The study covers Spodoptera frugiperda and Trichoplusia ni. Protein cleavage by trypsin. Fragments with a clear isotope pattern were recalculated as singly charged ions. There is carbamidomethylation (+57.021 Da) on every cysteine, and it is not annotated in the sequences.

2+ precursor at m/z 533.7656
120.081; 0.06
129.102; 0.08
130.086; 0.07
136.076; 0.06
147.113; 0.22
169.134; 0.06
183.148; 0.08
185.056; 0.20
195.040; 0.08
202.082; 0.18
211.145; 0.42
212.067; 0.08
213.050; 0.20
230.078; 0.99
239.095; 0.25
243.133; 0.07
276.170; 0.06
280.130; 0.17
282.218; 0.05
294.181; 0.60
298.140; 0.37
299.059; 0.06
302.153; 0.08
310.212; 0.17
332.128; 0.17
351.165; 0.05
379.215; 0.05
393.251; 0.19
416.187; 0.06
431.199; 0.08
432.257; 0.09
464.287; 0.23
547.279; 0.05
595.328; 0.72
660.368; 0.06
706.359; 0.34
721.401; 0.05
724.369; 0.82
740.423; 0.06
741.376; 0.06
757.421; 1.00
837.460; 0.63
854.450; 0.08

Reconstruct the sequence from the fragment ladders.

With a charge of 2+, the precursor at m/z 533.7656 amounts to 1065.517 Da as a neutral molecule.

Reading from the C-terminal end, the y series starts at water plus a proton (19.018):
y1 147.113: +128.095 = K
y2 294.181: +147.068 = F
y3 393.251: +99.070 = V
y4 464.287: +71.036 = A
y5 595.328: +131.041 = M
y6 724.369: +129.041 = E
y7 837.460: +113.091 = L/I
From the last y ion to the intact peptide (MH+): 229.06 = maybe D + N; order not shown

That gives [229.06]LEMAVFK; these steps do not settle the rest. Any L could be I.

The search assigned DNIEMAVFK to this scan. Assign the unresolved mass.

The gap of 229.06 is DN, calculated 229.070.
The peptide's calculated mass is 1065.516 Da.

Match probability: 0.99
Identified fragments:
147.113 → y1 +K
294.181 → y2 +F
393.251 → y3 +V
464.287 → y4 +A
595.328 → y5 +M
724.369 → y6 +E
837.460 → y7 +I
230.078 → b2 +DN
129.102 → y1-H2O
130.086 → y1-NH3
276.170 → y2-H2O
706.359 → y6-H2O
212.067 → b2-H2O
213.050 → b2-NH3
202.082 → a2
243.133 → int(IE)
302.153 → int(MAV)
332.128 → int(EMA)
431.199 → int(EMAV)
120.081 → F immonium